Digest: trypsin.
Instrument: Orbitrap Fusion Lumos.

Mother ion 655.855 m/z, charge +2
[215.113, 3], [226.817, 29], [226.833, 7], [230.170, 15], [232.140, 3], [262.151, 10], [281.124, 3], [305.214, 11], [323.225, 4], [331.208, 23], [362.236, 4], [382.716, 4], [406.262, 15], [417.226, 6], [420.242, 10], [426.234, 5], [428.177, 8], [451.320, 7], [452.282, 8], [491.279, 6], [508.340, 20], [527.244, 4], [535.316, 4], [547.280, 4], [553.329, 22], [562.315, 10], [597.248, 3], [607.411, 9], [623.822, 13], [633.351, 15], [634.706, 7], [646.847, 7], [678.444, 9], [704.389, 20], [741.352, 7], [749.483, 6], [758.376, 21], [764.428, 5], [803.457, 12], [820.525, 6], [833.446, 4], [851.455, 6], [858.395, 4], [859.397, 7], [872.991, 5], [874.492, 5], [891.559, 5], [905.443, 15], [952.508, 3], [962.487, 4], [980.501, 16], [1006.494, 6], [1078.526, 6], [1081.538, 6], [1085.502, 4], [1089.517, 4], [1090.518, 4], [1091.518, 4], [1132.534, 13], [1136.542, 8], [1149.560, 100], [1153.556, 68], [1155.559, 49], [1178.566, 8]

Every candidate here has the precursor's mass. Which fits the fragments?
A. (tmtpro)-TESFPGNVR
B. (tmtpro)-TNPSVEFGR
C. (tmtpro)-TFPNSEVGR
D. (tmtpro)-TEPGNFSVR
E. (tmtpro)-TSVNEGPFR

(C)

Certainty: very high, 99%
Ion assignments: y2-NH3 215.113, y2 232.140, tag ion 305.214, y3 331.208, b1 406.262, int(PNSE) 428.177, int(PNSEV) 527.244, b2-H2O 535.316, y5 547.280, b2 553.329, parent-H2O^2 646.847, y7-NH3 741.352, y7 758.376, b4 764.428, b5-H2O 833.446, b5 851.455, y8 905.443, a6 952.508, b6-H2O 962.487, b6 980.501
Further peaks fit a co-eluting peptide: (tmtpro)-DAAAAVGK(tmtpro) [z=2] - y1 451.320, b2 491.279, y2 508.340, b3 562.315, y3 607.411, b4 633.351, y4 678.444, b5 704.389, y5 749.483, b6 803.457, y6 820.525, y7 891.559